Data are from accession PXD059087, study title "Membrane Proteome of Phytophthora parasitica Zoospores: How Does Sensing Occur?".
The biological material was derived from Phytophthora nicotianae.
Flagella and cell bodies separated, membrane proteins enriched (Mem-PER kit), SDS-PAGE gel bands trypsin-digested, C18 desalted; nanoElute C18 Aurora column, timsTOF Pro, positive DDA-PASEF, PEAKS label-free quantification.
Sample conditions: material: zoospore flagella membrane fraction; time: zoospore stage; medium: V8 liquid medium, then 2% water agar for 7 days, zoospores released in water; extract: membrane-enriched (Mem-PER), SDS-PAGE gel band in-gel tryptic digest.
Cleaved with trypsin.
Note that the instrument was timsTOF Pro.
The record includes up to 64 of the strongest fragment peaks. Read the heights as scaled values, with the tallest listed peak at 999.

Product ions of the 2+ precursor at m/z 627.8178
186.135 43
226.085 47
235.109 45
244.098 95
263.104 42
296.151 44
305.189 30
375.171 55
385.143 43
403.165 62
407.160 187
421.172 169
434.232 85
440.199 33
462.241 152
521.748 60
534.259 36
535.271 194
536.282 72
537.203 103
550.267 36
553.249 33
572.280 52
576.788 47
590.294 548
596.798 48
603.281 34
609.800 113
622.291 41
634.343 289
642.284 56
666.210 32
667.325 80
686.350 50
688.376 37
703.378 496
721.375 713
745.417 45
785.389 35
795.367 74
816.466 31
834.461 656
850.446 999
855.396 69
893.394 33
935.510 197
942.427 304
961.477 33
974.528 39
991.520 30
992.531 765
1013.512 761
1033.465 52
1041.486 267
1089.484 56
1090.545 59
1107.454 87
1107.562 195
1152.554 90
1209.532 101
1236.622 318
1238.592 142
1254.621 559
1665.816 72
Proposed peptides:
* FDGTLSVTEGTK, 99%
Modified residues: none
Neutral mass: 1253.621 Da
Annotated peaks: 535.271 -> y5, 634.343 -> y6, 721.375 -> y7, 834.461 -> y8, 935.510 -> y9, 992.531 -> y10, 1107.562 -> y11, 263.104 -> b2, 421.172 -> b4, 534.259 -> b5, 974.528 -> y10-H2O, 403.165 -> b4-H2O, 603.281 -> b6-H2O, 235.109 -> a2, 1254.621 -> parent
Looks chimeric with: NEYFLQSEAR [z=2] - 407.160 -> b3, 590.294 -> y5, 703.378 -> y6, 795.367 -> b6, 850.446 -> y7, 1013.512 -> y8